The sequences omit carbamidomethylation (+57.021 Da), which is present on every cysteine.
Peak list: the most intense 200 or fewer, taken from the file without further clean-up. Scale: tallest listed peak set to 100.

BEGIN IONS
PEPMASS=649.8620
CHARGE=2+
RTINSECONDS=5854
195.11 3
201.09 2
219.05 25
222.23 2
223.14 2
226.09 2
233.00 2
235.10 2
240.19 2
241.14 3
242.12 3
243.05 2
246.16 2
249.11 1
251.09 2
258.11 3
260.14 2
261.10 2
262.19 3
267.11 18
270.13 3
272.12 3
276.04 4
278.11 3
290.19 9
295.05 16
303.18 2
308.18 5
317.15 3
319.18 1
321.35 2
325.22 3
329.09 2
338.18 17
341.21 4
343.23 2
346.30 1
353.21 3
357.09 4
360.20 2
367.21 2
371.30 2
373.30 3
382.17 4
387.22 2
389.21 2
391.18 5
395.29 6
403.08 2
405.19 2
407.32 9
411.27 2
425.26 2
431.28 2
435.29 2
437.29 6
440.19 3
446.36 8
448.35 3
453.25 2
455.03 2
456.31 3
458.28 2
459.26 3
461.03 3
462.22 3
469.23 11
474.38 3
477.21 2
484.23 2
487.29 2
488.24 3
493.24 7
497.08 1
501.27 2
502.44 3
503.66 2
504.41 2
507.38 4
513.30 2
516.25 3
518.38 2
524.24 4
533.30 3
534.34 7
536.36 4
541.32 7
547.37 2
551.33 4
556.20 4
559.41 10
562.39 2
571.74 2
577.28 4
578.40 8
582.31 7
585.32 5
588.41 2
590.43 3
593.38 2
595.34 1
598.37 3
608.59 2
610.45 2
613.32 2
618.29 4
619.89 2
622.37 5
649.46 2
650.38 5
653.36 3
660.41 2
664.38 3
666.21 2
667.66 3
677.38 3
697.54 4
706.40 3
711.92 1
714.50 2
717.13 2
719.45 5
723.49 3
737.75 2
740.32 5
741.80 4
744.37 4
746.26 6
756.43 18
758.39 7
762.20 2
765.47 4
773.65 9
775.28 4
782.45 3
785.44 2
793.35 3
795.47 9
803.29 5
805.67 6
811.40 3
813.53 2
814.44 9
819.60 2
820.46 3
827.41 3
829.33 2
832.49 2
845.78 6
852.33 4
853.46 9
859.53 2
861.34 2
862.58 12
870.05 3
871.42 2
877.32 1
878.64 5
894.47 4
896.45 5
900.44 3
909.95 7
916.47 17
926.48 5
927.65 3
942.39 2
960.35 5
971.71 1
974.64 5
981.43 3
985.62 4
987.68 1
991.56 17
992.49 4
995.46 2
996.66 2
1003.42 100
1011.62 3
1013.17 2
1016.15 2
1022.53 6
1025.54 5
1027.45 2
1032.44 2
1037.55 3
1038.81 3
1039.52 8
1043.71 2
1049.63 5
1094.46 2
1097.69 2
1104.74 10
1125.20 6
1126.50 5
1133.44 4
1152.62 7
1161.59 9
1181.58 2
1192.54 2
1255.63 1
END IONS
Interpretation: HGIEGTYPALLK
Certainty: 0.99
Precursor error: +4.9 ppm
Matched intensity: 14%
Bonds covered: 8 of 11
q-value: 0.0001
Precursor neutral mass: 1297.709 Da
Order not fixed by the main ion series: G5-Y7, P8-A9
Assignments:
195.11 b2
260.14 y2
290.19 b3-H2O
308.18 b3
373.30 y3
437.29 b4
541.32 y5
577.28 b6-H2O
740.32 b7-H2O
758.39 b7
862.58 y8
926.48 b9
927.65 b9 isotope
991.56 y9
992.49 y9 isotope
1039.52 b10
1104.74 y10
1152.62 b11
1161.59 y11

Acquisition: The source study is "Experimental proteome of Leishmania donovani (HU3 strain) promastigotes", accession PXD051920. The sample is from Leishmania donovani. The sample: strain: HU3; material: promastigote cells; time: mid-logarithmic growth phase; medium: RPMI with 10% fetal bovine serum and hemin. Enzyme: trypsin. The instrument was LTQ Orbitrap Velos. Fragments were measured at unit resolution, so match them within 0.5 m/z.